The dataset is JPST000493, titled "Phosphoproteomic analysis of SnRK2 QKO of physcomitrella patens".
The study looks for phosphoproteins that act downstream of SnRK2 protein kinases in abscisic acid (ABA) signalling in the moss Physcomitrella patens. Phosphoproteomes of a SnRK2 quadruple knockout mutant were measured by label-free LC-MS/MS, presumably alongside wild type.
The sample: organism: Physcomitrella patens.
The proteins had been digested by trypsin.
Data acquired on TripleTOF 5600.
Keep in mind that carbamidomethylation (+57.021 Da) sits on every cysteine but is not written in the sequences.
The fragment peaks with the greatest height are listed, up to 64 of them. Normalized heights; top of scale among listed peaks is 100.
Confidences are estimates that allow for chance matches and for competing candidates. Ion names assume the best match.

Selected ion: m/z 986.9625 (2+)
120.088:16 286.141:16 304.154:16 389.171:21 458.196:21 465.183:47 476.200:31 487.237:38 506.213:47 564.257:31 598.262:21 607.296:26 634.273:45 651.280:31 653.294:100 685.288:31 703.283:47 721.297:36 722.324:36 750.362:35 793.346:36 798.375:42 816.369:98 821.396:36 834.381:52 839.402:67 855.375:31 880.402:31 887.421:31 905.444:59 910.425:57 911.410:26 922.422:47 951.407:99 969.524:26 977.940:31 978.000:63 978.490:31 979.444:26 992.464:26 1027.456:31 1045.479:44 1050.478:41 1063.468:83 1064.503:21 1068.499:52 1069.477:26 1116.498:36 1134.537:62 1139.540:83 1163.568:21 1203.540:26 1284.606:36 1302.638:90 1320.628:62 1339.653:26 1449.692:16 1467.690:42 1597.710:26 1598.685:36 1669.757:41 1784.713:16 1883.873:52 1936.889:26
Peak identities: y3 +DVA 304.154, y6 +FMA 653.294, y8 +SV 839.402, y9 +A 910.425, y11 +SA 1068.499, y12 +A 1139.540, y14 +SI 1339.653, b4 389.171, b5 +S 476.200, b7 +SA 634.273, b8 +S 721.297, b9 +I 834.381, b11 +AS 992.464, b13 +AA 1134.537, b15 +SV 1320.628, b16 +F 1467.690, b18 +MA 1669.757, b20 +DV 1883.873, y3-H2O 286.141, y8-H2O 821.396, y11-H2O 1050.478, b5-H2O 458.196, b8-H2O 703.283, b9-H2O 816.369, b10-H2O 887.421, b12-H2O 1045.479, b13-H2O 1116.498, b14-H2O 1203.540, b15-H2O 1302.638, b16-H2O 1449.692, p-H2O²⁺ 977.940, internal FMAD 465.183
Leading candidate: SATESSASIASAASVFMADVA
Match confidence: 99%
Modified residues: none
Molecular formula: C82H133N21O33S
Backbone bonds with an ion: 13 of 20
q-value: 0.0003
Neutral mass: 1971.910 Da
Peptide ends: one end was not made by the enzyme
Order not fixed by the main ion series: S1-E4, S6-A7, S14-V15, M17-A18, D19-V20